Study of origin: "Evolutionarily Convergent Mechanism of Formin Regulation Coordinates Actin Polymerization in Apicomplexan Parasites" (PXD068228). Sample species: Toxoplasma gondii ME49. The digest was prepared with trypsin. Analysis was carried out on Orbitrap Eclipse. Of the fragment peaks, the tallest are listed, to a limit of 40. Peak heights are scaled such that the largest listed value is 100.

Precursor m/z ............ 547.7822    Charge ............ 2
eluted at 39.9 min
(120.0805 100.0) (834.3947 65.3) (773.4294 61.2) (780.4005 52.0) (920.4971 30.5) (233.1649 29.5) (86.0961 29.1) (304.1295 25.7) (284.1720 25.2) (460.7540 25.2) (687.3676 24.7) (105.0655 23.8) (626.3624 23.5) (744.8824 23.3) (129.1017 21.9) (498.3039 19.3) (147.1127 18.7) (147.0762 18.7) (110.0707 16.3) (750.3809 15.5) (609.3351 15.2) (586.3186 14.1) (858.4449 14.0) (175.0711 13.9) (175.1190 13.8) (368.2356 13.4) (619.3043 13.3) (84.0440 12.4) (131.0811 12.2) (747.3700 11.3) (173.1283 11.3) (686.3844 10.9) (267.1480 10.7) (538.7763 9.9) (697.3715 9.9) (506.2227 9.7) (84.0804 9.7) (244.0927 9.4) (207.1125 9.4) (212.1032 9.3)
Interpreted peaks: immonium Q-NH3 (84.0440), immonium K-NH3 (84.0804), immonium L/I (86.0961), immonium H (110.0707), immonium F (120.0805), y(1)-H2O (129.1017), a(2) (147.0762), y(1) (147.1127), b(2) (175.0711), y(2)-NH3 (267.1480), y(2) (284.1720), b(3)-H2O (304.1295), y(7)^2 (460.7540), y(4) (498.3039), p-H2O^2 (538.7763), y(5)-NH3 (609.3351), y(5) (626.3624), y(6) (773.4294), y(7) (920.4971)
Match: SSFFQTLHK 90%
Calculated monoisotopic mass: 1093.5556 Da | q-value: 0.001 | Precursor neutral mass: 1093.550 Da | Order not shown by the fragments: T6-L7